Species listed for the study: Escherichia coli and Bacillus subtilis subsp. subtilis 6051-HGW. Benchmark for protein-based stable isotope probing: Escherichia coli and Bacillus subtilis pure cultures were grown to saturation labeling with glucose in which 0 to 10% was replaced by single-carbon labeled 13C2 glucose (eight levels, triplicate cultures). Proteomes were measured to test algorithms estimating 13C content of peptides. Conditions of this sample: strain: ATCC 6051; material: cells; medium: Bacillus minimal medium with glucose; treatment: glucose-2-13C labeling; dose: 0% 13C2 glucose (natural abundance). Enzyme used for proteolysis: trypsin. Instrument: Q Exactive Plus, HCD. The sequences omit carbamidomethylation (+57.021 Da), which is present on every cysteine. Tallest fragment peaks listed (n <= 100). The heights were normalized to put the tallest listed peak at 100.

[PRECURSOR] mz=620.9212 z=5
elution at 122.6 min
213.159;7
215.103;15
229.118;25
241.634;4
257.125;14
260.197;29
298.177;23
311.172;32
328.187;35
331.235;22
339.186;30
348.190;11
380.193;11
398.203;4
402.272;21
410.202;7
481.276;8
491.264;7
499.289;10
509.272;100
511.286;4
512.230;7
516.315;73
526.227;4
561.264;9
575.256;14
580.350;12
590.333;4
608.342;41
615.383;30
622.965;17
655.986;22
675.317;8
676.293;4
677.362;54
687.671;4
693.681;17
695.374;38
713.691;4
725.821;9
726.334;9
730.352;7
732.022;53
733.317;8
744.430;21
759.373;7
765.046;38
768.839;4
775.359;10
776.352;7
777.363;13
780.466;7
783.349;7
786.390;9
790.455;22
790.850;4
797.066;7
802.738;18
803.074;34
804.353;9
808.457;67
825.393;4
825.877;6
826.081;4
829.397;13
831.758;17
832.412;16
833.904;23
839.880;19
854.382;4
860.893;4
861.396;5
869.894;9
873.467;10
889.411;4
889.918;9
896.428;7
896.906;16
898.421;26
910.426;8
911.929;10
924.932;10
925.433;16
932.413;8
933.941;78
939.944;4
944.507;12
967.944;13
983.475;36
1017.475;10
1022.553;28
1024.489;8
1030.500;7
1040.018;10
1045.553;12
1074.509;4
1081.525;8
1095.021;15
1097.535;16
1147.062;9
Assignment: VPTPNVSLVDLVAELNQEVTAEEVNAALK and a potassium ion in place of a proton (+37.956 Da), position not fixed by the fragments
How sure: 90%
Protein match: Glyceraldehyde-3-phosphate dehydrogenase 1 (gapA, P09124)
Residues: 234-262
Organism: Bacillus subtilis
Precursor neutral mass: 3099.570 Da
Identified fragments: [(509.272, "b5"), (933.941, "y17²⁺"), (516.315, "y5"), (808.457, "b8"), (677.362, "b7-H2O"), (608.342, "b6"), (695.374, "b7"), (983.475, "y18²⁺"), (328.187, "LVD internal"), (311.172, "PNV internal"), (615.383, "y6"), (260.197, "y2"), (1022.553, "b10"), (898.421, "y16²⁺"), (229.118, "DL internal"), (298.177, "b3"), (833.904, "y15²⁺"), (331.235, "y3"), (402.272, "y4"), (744.430, "y7"), (1097.535, "y20²⁺"), (925.433, "y17-NH3²⁺"), (215.103, "VD internal"), (257.125, "NAA internal"), (777.363, "y14²⁺"), (1045.553, "y10"), (580.350, "a6"), (944.507, "y9"), (1040.018, "y19²⁺"), (499.289, "y5-NH3"), (873.467, "y8"), (889.918, "y16-NH3²⁺"), (1147.062, "y21²⁺"), (481.276, "a5"), (410.202, "PTPN internal"), (491.264, "b5-H2O"), (780.466, "a8"), (213.159, "LV internal"), (825.393, "y15-NH3²⁺"), (398.203, "PNVS internal"), (511.286, "PNVSL internal"), (590.333, "b6-H2O")]